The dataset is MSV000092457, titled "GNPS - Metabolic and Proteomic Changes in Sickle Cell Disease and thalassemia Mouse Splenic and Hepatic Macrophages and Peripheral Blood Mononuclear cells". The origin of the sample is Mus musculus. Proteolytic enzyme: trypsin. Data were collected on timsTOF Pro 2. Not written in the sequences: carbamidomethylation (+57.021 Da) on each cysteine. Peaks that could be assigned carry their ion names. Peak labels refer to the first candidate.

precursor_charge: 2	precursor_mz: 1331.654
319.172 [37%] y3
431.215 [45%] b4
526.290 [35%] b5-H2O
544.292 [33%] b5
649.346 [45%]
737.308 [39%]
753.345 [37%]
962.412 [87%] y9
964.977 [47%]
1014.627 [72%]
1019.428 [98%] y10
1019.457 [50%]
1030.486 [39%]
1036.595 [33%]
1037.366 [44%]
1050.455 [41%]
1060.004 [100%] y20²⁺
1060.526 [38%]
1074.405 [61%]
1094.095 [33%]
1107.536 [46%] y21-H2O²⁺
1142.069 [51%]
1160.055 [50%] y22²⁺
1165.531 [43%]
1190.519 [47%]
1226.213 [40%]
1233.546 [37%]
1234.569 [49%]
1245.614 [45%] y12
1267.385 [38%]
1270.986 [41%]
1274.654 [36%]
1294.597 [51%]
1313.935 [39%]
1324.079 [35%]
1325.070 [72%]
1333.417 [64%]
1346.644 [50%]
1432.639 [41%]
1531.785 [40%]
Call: TLESLPATNSQQFILGPDQDSTGSR, highly likely
Modified residues: none
Chemical formula: C112H180N32O43
Theoretical neutral mass: 2661.2882 Da
Matched intensity: 30%
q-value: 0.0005
Organism: Mus musculus